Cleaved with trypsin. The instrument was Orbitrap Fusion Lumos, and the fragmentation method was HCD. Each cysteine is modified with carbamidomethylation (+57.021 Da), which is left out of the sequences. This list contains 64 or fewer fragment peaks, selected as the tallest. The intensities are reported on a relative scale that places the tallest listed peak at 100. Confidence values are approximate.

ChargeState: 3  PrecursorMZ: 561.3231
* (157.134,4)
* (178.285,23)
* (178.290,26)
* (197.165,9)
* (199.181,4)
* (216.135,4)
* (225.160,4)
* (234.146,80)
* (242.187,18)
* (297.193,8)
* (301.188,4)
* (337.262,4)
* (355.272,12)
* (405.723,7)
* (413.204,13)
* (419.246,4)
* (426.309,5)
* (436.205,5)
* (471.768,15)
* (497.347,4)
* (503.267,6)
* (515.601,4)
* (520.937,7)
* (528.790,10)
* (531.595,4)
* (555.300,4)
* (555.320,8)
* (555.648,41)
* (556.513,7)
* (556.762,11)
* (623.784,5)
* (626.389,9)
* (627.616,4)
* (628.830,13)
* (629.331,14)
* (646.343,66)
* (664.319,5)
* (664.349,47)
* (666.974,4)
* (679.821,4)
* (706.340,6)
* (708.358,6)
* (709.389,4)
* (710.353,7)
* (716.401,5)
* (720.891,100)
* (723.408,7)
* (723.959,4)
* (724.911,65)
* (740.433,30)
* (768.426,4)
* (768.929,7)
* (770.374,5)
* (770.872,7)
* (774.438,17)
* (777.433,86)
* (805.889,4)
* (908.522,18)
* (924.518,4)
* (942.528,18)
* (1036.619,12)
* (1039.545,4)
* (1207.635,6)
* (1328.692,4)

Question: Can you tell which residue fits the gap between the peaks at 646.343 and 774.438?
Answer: Peak-to-peak difference 128.095; matches lysine (K), residue mass 128.095.

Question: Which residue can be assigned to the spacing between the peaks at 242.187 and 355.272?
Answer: Gap 113.085: leucine or isoleucine (L/I), residue mass 113.084.

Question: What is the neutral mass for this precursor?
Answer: Subtract 1.00728 from the m/z and multiply the result by 3: 1680.947 Da.

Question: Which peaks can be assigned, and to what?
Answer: {"y2 +SK": 234.146, "y4 +SD": 436.205, "y6 +PL": 646.343, "y7 +K": 774.438, "y9 +PA": 942.528, "y9(2+)": 471.768, "y10(2+) +N": 528.790, "y12(2+) +AE": 628.830, "y13(2+) +A": 664.349, "y14(2+) +I": 720.891, "y15(2+) +L": 777.433, "b2 +KL": 242.187, "b3 +I": 355.272, "b4 +A": 426.309, "b5 +A": 497.347, "b6 +E": 626.389, "b7 +N": 740.433, "b8(2+) +P": 419.246, "b9 +A": 908.522, "b10 +K": 1036.619, "b14(2+)": 724.911, "b15(2+) +S": 768.426, "y2-H2O": 216.135, "y9-H2O": 924.518, "y10-NH3": 1039.545, "b2-NH3": 225.160, "b3-H2O": 337.262, "b7-NH3": 723.408, "b14-NH3(2+)": 716.401, "parent-H2O(3+)": 555.320, "parent-NH3(3+)": 555.648, "internal-PAK": 297.193, "internal-PLSD": 413.204, "y12(2+) iso1": 629.331, "b15(2+) iso1": 768.929}

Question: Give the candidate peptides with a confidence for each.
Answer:
1. KLIAAENPAKPLSDSK	high, 99%